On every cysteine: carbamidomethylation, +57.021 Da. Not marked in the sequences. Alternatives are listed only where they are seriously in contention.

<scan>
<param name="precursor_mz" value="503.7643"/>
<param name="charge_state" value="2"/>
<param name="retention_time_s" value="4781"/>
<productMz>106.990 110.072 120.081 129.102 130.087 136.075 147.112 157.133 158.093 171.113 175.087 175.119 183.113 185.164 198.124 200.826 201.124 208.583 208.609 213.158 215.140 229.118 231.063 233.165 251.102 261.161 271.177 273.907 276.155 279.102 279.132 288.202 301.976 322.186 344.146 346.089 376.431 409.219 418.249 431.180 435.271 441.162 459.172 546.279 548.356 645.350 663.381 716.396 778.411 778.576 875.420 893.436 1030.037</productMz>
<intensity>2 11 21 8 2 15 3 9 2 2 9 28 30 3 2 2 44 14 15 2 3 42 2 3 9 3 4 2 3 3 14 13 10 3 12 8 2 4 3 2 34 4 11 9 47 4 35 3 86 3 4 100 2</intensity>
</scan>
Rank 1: LDDDLFIR
Reliability: very strong, 99%
Modifications: none
Cleavages seen: 7 of 7
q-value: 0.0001
Neutral mass: 1005.514 Da
Residues the ladder does not order: none
Ions assigned: 120.081: imm F, 158.093: y1-NH3, 175.119: y1, 201.124: a2, 229.118: b2, 231.063: internal-DD, 233.165: internal-LF-CO, 261.161: internal-LF, 271.177: y2-NH3, 288.202: y2, 344.146: b3, 346.089: internal-DDD, 418.249: y3-NH3, 431.180: a4, 435.271: y3, 441.162: b4-H2O, 459.172: b4, 548.356: y4, 663.381: y5, 778.411: y6, 875.420: y7-H2O, 893.436: y7

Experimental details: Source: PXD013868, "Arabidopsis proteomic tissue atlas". Species: Arabidopsis thaliana. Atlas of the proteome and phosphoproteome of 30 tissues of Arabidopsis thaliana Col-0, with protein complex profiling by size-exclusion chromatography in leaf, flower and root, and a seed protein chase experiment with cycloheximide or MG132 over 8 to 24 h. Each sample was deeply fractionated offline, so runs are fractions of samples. Recorded for this sample: strain: Columbia-0; genotype: wild type. Enzyme used for proteolysis: trypsin. Data were collected with HCD fragmentation on Q Exactive HF.